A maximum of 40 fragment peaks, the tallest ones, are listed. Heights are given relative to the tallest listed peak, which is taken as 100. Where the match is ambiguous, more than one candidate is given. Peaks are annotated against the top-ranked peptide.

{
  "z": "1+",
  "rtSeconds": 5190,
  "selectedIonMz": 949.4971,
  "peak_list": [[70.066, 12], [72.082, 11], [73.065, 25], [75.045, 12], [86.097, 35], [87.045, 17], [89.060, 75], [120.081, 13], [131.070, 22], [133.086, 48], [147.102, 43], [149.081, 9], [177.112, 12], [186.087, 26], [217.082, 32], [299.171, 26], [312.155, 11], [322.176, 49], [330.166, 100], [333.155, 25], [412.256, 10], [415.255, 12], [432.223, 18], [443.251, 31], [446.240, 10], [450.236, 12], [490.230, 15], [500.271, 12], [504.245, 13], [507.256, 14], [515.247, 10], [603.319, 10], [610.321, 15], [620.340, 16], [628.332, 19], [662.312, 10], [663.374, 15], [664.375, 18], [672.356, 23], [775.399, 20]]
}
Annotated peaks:
330.166  b(3)
322.176  y(3)
86.097  imm(L/I)
217.082  b(2)
443.251  b(4)
299.171  int IGQ
186.087  int GQ
333.155  int GQF
775.399  b(7)
628.332  b(6)
432.223  y(4)-H2O
620.340  y(6)
490.230  y(5)-NH3
610.321  b(6)-H2O
507.256  y(5)
120.081  imm(F)
415.255  a(4)
450.236  y(4)
500.271  b(5)
72.082  imm(V)
412.256  int LIGQ
603.319  y(6)-NH3
446.240  int IGQF
Candidate peptides:
- SELIGQFGV (99%)
Modifications: none
Error: -1.9 ppm
Source protein: Endoplasmin (HSP90B1, P14625)
Location: 189-197
Organism: Homo sapiens
Measured neutral mass: 948.490 Da

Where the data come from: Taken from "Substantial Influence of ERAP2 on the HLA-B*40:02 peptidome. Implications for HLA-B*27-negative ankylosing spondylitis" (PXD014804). The sample was sourced from Homo sapiens. The sample: strain: HMy2.C1R transfected with HLA-B*40:02; material: B lymphoblastoid cells; extract: HLA class I-bound peptides (W6/32 immunoaffinity, acid elution). A protease was not used on the sample before the peptides were measured. MS instrument: Q Exactive | fragmentation: HCD.